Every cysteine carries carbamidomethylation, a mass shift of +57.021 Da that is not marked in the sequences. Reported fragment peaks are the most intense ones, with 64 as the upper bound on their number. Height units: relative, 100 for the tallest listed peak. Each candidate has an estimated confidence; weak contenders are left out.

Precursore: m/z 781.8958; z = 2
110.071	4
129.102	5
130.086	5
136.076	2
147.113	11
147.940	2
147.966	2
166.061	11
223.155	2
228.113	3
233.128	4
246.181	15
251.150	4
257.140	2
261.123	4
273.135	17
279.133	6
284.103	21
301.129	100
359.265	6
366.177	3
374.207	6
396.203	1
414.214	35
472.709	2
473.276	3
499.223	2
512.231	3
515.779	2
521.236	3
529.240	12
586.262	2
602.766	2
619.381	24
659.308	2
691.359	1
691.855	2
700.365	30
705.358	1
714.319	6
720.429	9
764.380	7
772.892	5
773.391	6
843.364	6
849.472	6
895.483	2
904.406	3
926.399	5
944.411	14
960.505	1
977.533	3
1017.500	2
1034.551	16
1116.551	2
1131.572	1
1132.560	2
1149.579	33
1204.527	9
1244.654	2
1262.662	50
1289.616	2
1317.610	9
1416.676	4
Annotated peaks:
| m/z | ion |
|---|---|
| 147.113 | y(1) |
| 246.181 | y(2) |
| 359.265 | y(3) |
| 619.381 | y(5) |
| 720.429 | y(6) |
| 849.472 | y(7) |
| 977.533 | y(8) |
| 1034.551 | y(9) |
| 1149.579 | y(10) |
| 1262.662 | y(11) |
| 700.365 | y(12)^2 |
| 301.129 | b(2) |
| 414.214 | b(3) |
| 529.240 | b(4) |
| 586.262 | b(5) |
| 714.319 | b(6) |
| 843.364 | b(7) |
| 944.411 | b(8) |
| 472.709 | b(8)^2 |
| 521.236 | b(9)^2 |
| 1204.527 | b(10) |
| 602.766 | b(10)^2 |
| 1317.610 | b(11) |
| 659.308 | b(11)^2 |
| 1416.676 | b(12) |
| 129.102 | y(1)-18 |
| 130.086 | y(1)-17 |
| 960.505 | y(8)-17 |
| 1131.572 | y(10)-18 |
| 1132.560 | y(10)-17 |
| 1244.654 | y(11)-18 |
| 691.359 | y(12)-18^2 |
| 691.855 | y(12)-17^2 |
| 396.203 | b(3)-18 |
| 926.399 | b(8)-18 |
| 512.231 | b(9)-18^2 |
| 273.135 | a(2) |
| 1289.616 | a(11) |
| 772.892 | p-18^2 |
| 223.155 | internal HL-28 |
| 233.128 | internal PY-28 |
| 251.150 | internal HL |
| 261.123 | internal PY |
| 366.177 | internal HLD |
| 374.207 | internal PYL |
| 473.276 | internal PYLV |
| 110.071 | imm. H |
| 136.076 | imm. Y |
| 773.391 | p-18^2 iso1 |
Top hit: YHLDGQETPYLVK
Chance of being right: 99%
Calculated monoisotopic mass: 1561.7777 Da; Precursor mass error: -0.4 ppm; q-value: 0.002; Observed mass: 1561.777 Da

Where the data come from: Source organism: Homo sapiens. Sample details: strain: HEK293; material: immunoprecipitated FLAG-DVL3 gel band from cells; genotype: FLAG-DVL3 overexpression; extract: in-gel trypsin/chymotrypsin digest, unenriched; method: nanoLC-MS/MS DDA HCD, 65 min gradient. Protein cleavage by trypsin. The method of fragmentation was HCD.